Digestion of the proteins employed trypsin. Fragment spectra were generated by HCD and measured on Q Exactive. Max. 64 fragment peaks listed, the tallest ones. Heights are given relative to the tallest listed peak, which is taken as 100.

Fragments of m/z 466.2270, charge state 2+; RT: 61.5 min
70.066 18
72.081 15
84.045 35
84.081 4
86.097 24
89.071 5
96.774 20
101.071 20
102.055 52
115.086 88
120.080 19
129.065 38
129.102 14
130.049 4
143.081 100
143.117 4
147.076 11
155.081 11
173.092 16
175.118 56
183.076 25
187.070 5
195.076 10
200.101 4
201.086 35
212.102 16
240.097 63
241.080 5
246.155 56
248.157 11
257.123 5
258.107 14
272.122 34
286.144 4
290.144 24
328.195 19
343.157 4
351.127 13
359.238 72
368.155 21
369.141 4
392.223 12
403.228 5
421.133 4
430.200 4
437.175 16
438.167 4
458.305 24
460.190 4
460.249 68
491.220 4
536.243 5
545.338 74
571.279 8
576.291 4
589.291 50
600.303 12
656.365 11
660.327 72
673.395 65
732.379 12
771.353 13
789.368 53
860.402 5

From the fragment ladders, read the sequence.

Since the precursor at m/z 466.2270 has charge 2+, its neutral mass is 930.439 Da.

y ladder (C-terminus first), start = water + proton (19.018):
y1 175.118: +156.100 = R
y2 290.144: +115.026 = D
y3 403.228: +113.084 = L/I
y4 460.249: +57.021 = G
y5 589.291: +129.042 = E
y6 660.327: +71.036 = A
y7 789.368: +129.041 = E
y8 860.402: +71.034 = A
MH+ exceeds the last y ion by 71.04, corresponding to A

Here is the b series, read from the N-terminus and starting from a proton (1.007):
b2 143.081: +142.074 = maybe A + A
b3 272.122: +129.041 = E
b4 343.157: +71.035 = A

matched_peptide = AAEAEGLDR; calculated_mass = 930.441 Da. Caveat: nothing in these steps tells L from I.

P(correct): 99%
Ion assignments:
- b2, 143.081
- a2, 115.086
- y6, 660.327
- y4, 460.249
- y1, 175.118
- y7, 789.368
- Imm-E, 102.055
- y5, 589.291
- Imm-E-H2O, 84.045
- b3, 272.122
- y2, 290.144
- Imm-L/I, 86.097
- y7-H2O, 771.353
- y5-H2O, 571.279
- y3, 403.228
- y8, 860.402
- b4, 343.157
- y5-H2O++, 286.144
Further peaks fit a co-eluting peptide: EQQSVIAR/2 at m/z 465.75, with y2 246.155, b2 258.107, y3 359.238, y4 458.305, y5 545.338, y6 673.395